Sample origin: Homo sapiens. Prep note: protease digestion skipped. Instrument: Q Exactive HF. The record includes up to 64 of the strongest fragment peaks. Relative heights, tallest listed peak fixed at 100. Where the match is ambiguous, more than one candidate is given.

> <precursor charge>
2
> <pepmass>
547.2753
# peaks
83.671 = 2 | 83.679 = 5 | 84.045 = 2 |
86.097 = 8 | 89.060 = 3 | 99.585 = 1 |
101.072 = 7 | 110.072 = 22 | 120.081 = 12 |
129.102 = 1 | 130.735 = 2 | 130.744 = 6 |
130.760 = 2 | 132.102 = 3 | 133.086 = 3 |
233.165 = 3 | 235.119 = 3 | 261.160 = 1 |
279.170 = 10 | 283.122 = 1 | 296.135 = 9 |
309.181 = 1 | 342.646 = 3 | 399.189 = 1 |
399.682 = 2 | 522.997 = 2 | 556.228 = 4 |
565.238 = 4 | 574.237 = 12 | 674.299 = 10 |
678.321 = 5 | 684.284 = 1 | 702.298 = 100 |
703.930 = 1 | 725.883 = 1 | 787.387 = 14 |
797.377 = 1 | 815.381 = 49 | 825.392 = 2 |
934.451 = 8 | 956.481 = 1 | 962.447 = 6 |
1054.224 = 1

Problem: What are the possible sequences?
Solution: HPDSHQLFI (prob. 0.99)

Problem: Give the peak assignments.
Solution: 84.045 is imm(Q-NH3), 86.097 is imm(L/I), 101.072 is imm(Q), 110.072 is imm(H), 120.081 is imm(F), 132.102 is y1+, 235.119 is b2+, 261.160 is y2-H2O+, 279.170 is y2+, 342.646 is b6-H2O++, 399.189 is b7-H2O++, 399.682 is b7-NH3++, 556.228 is b5-H2O+, 565.238 is int(PDSHQ), 574.237 is b5+, 674.299 is a6+, 678.321 is int(PDSHQL), 684.284 is b6-H2O+, 702.298 is b6+, 787.387 is a7+, 815.381 is b7+, 934.451 is a8+, 956.481 is y8+, 962.447 is b8+

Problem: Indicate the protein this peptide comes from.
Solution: Ras GTPase-activating protein-binding protein 1 (G3BP1, Q13283), residues 336 to 344.

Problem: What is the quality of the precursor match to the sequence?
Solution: The calculated value is m/z 547.2749, and the resulting error is +0.7 ppm.